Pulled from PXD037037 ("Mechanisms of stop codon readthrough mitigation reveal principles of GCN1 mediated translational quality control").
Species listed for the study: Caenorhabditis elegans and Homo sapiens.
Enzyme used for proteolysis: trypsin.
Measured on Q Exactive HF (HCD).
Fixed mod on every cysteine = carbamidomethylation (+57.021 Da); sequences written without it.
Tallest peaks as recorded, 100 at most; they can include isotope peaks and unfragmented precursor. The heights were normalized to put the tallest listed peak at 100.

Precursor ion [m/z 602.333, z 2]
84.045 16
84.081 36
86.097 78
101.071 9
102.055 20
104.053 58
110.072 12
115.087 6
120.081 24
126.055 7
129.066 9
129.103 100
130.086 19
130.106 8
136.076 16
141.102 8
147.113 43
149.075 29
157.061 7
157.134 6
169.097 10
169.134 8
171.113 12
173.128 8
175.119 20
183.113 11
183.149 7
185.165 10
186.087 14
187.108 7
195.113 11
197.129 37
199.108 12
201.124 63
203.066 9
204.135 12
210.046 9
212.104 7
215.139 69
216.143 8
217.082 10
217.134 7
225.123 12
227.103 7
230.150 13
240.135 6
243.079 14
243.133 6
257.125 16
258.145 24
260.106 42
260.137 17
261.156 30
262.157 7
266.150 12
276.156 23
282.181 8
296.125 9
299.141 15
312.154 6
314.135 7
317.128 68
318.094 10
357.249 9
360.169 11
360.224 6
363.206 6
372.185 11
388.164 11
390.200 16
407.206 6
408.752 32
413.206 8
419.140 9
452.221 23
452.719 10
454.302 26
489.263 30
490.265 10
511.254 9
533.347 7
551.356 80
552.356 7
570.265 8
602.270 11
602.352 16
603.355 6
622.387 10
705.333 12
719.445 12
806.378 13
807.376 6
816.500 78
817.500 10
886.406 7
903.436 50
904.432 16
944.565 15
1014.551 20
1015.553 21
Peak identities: 129.10: y1-H2O, 551.36: y5, 86.10: Imm-L/I, 816.50: y8, 317.13: b3, 104.05: Imm-M, 147.11: y1, 260.11: b2, 84.08: Imm-K-NH3, 408.75: y8^2+, 454.30: y4, 130.09: y1-NH3, 257.13: int QGA, 84.05: Imm-Q-NH3, 243.08: b2-NH3, 266.15: int APP, 719.45: y7, 388.16: b4, 360.17: a4, 622.39: y6, 817.50: y8 13C, 357.25: y3, 101.07: Imm-Q, 130.11: y1-H2O 13C, 552.36: y5 13C, 363.21: int PPAP, 360.22: y7^2+
Possible peptides:
- MQGAPPAPPPLK (99%)
Mods: none
Theoretical neutral mass: 1202.6482 Da
Intensity explained: 44%
Cleavages seen: 9 of 11
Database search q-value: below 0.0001
Source protein: Uncharacterized protein (C08F8.9, Q7YX96)
Precursor neutral mass: 1202.651 Da